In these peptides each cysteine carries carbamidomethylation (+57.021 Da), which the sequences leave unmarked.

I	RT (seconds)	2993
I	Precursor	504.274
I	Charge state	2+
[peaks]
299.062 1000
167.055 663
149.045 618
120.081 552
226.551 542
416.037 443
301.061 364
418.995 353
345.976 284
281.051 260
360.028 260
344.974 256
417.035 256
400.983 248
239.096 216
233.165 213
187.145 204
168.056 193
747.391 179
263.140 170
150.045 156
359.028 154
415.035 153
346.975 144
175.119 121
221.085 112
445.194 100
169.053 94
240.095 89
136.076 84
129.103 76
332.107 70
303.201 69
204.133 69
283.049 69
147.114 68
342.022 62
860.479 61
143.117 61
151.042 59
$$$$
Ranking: {"FLSDEIVGK": "fairly high, 90%"}
Modified residues: none | Chemical formula: C46H74N10O15 | Share of listed intensity explained: 14% | Neutral mass: 1006.533 Da | Order not fixed by the main ion series: S3-I6
Fragment assignments: 120.081 imm F, 233.165 a(2), 747.391 y(7), 129.103 y(1)-H2O, 303.201 y(3), 204.133 y(2), 147.114 y(1), 860.479 y(8)

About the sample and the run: Taxonomy: Fomitopsis pinicola. The enzyme used for digestion was trypsin. MS/MS acquired on Orbitrap Exploris 480.